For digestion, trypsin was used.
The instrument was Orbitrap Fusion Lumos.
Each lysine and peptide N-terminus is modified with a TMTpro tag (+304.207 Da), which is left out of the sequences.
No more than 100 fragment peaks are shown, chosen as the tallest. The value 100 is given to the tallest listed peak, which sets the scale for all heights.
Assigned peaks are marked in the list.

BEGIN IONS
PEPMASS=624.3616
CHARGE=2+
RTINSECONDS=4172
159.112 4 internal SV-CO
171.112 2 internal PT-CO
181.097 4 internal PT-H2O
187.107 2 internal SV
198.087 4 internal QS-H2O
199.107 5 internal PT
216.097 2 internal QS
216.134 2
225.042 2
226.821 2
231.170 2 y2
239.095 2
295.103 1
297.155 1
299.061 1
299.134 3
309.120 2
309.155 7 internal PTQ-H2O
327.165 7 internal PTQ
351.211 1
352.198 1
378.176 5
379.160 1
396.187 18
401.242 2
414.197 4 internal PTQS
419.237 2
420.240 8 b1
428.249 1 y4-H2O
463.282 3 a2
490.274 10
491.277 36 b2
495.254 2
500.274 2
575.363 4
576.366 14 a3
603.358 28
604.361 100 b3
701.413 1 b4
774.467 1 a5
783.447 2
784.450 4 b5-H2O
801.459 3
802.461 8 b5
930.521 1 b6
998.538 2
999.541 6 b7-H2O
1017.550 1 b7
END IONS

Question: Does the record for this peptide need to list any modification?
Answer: No, none to report.

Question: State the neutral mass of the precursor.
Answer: Evaluating 2 × (m/z − 1.00728) gives 1246.709 Da.

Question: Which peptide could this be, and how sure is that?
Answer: DAIPTQSVL (confidence 99%)

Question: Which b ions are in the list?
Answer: b1, b2, b3, b4, b5, b6 and b7.

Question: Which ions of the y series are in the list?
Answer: y2.

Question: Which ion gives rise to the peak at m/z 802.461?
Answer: Assignment for m/z 802.461: b5, i.e. the first 5 residues (DAIPT), charge 1+.

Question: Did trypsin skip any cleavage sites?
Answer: There are none.